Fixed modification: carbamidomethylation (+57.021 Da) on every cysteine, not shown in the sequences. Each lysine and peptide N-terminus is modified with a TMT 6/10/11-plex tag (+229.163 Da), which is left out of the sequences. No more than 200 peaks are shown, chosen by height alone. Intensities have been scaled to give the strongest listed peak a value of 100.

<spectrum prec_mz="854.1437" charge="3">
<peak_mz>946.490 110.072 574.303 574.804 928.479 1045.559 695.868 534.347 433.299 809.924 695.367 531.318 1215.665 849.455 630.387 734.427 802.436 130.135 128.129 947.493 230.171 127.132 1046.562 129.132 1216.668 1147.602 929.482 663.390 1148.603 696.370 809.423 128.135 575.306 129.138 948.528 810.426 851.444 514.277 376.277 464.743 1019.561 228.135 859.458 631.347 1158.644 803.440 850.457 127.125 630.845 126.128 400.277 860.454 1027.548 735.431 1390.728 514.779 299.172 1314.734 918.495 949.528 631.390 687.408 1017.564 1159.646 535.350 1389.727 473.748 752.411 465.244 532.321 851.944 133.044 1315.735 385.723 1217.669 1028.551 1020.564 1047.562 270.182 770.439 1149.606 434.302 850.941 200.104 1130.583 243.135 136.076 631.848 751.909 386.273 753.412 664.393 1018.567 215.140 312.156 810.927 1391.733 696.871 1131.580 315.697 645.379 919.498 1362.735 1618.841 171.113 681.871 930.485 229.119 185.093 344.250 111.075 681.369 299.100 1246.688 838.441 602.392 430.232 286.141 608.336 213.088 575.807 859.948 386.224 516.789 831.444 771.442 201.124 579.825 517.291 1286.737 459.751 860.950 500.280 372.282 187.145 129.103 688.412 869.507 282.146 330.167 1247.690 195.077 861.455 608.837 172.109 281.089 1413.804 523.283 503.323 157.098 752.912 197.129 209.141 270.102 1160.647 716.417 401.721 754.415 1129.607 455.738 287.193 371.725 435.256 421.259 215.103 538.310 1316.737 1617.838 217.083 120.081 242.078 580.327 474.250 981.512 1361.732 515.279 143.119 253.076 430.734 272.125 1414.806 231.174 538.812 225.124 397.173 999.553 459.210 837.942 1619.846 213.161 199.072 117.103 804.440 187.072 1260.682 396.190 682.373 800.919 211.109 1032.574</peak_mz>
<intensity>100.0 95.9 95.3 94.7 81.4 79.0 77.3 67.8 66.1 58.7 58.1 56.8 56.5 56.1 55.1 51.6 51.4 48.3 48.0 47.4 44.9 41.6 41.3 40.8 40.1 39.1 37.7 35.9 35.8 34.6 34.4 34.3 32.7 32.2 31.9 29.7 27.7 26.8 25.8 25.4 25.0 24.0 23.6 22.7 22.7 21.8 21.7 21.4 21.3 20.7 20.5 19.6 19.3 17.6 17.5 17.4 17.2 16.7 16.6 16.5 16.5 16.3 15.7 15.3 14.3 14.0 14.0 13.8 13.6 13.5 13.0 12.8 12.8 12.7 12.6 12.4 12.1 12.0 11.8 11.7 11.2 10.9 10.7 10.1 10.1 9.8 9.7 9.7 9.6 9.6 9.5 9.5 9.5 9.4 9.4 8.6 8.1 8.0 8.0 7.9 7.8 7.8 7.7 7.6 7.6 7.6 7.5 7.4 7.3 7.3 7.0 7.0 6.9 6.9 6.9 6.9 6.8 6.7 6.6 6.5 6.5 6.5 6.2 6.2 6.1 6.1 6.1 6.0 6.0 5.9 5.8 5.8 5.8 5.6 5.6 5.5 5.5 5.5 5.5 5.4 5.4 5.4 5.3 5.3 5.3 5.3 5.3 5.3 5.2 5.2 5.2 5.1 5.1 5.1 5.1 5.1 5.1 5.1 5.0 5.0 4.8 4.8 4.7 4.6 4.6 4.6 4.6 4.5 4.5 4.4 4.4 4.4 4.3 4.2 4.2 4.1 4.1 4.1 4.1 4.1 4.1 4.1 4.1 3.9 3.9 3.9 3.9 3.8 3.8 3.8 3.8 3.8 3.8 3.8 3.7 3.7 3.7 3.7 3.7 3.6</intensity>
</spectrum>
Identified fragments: 376.277 (y1) | 433.299 (y2) | 534.347 (y3) | 663.390 (y4) | 734.427 (y5) | 849.455 (y6) | 948.528 (y7) | 1019.561 (y8) | 1246.688 (y10) | 287.193 (b1) | 400.277 (b2) | 531.318 (b3) | 630.387 (b4) | 687.408 (b5) | 802.436 (b6) | 859.458 (b7) | 946.490 (b8) | 1045.559 (b9) | 1158.644 (b10) | 1215.665 (b11) | 1314.734 (b12) | 1413.804 (b13) | 645.379 (y4-H2O) | 716.417 (y5-H2O) | 831.444 (y6-H2O) | 1129.607 (y9-H2O) | 1130.583 (y9-NH3) | 928.479 (b8-H2O) | 1027.548 (b9-H2O) | 372.282 (a2) | 503.323 (a3) | 602.392 (a4) | 918.495 (a8) | 1017.564 (a9) | 1286.737 (a12) | 129.103 (internal VG-CO) | 143.119 (internal LG-CO) | 157.098 (internal VG) | 171.113 (internal LG) | 172.109 (internal QA-CO) | 187.072 (internal DA) | 200.104 (internal QA) | 213.161 (internal VL) | 215.103 (internal VD) | 228.135 (internal VQ) | 270.182 (internal VLG) | 272.125 (internal VGN(deam)) | 286.141 (internal AVD) | 299.172 (internal VQA) | 230.171 (cleaved tag) | 126.128 (reporter ion) | 127.125 (reporter ion) | 127.132 (reporter ion) | 128.129 (reporter ion) | 128.135 (reporter ion) | 129.132 (reporter ion) | 129.138 (reporter ion) | 130.135 (reporter ion) | 231.174 (cleaved tag iso1) | 434.302 (y2 iso1) | 532.321 (b3 iso1) | 535.350 (y3 iso1) | 631.390 (b4 iso1) | 664.393 (y4 iso1) | 688.412 (b5 iso1) | 735.431 (y5 iso1) | 803.440 (b6 iso1) | 804.440 (b6 iso2) | 850.457 (y6 iso1) | 860.454 (b7 iso1) | 861.455 (b7 iso2) | 919.498 (a8 iso1) | 929.482 (b8-H2O iso1) | 930.485 (b8-H2O iso2) | 947.493 (b8 iso1) | 949.528 (y7 iso1) | 1018.567 (a9 iso1) | 1020.564 (y8 iso1) | 1028.551 (b9-H2O iso1) | 1046.562 (b9 iso1) | 1047.562 (b9 iso2) | 1131.580 (y9-NH3 iso1) | 1159.646 (b10 iso1) | 1160.647 (b10 iso2) | 1216.668 (b11 iso1) | 1217.669 (b11 iso2) | 1247.690 (y10 iso1) | 1315.735 (b12 iso1) | 1316.737 (b12 iso2) | 1414.806 (b13 iso1)
Top candidate: GLMVGN(deam)GSVLGVVQAVDAETGK, probability 99%
Chemical formula: C105[13C]8H192N26[15N]2O36S
Monoisotopic mass: 2559.3984 Da
Error: +4.2 ppm
Intensity explained: 58%
Bonds covered: 21 of 21
Organism: Mus musculus
Measured neutral mass: 2559.409 Da
Order not shown by the fragments: none

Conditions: The origin of the sample is Mus musculus. Sample conditions: strain: C57BL/6J; material: pancreatic islets.